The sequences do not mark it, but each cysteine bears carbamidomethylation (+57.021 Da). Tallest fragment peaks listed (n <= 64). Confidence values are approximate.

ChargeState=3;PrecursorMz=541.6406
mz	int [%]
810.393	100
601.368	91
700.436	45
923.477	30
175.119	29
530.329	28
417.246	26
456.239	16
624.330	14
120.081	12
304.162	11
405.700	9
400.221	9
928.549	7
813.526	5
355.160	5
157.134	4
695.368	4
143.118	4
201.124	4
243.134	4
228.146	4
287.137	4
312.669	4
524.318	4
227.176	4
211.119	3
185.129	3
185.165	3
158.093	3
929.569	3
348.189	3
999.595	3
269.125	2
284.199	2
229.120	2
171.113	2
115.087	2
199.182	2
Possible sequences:
1. ARPMPAADLVALLER 99%
Modified residues: none; Bond coverage: 11 of 14; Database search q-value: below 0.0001; From protein: Propionate 3-nitronate monooxygenase (Pden_3785, A1B8K7); Position in protein: 329-343; Organism: Paracoccus denitrificans; Neutral mass: 1621.900 Da
Fragment annotation: 175.12 is y1; 304.16 is y2; 417.25 is y3; 530.33 is y4; 601.37 is y5; 700.44 is y6; 813.53 is y7; 928.55 is y8; 228.15 is b2; 456.24 is b4; 624.33 is b6; 312.67 is b6(2+); 695.37 is b7; 348.19 is b7(2+); 810.39 is b8; 405.70 is b8(2+); 923.48 is b9; 158.09 is y1-17; 287.14 is y2-17; 400.22 is y3-17; 211.12 is b2-17; 143.12 is internal VA-28; 157.13 is internal AL-28; 171.11 is internal VA; 185.13 is internal AL; 199.18 is internal LL-28; 201.12 is internal DL-28; 227.18 is internal LL; 229.12 is internal DL; 243.13 is internal LE; 284.20 is internal LVA; 355.16 is internal PAAD

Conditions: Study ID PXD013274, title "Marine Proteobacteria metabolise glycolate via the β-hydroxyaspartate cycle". The analysed material came from Paracoccus denitrificans PD1222. The sample: strain: PD1222; material: cells; time: mid-exponential phase; extract: SDS lysate, tryptic peptides (SP3). The proteins had been digested by trypsin. The instrument in this experiment was Q Exactive.